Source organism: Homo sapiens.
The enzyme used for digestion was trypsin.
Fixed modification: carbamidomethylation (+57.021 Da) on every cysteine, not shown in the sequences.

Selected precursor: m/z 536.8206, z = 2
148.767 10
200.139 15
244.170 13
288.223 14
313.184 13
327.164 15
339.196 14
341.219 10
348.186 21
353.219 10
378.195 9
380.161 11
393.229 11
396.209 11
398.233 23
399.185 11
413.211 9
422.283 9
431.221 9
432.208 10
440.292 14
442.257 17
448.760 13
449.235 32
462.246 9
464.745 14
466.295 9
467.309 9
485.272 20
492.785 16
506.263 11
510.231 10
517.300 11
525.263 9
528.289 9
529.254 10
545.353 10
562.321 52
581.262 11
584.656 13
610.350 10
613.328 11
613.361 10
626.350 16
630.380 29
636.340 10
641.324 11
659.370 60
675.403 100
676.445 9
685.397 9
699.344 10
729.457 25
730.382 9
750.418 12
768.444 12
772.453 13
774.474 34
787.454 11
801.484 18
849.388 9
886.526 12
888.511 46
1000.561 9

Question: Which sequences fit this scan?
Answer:
1. ALNVLLTSNK (99%)

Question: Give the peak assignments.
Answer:
348.186 → y3
449.235 → y4
562.321 → y5
675.403 → y6
774.474 → y7
888.511 → y8
398.233 → b4
431.221 → y4-H2O
432.208 → y4-NH3
492.785 → y9-NH3^2

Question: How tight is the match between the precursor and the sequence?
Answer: theoretical_mz=536.8217; error=-2.0 ppm.

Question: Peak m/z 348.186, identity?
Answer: m/z 348.186 is identified as y3, representing the last 3 residues (SNK), charge 1+.

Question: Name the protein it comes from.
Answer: Tudor domain-containing protein 3 (TDRD3, Q9H7E2), residues 226 to 235.

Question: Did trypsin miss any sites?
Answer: The peptide contains none.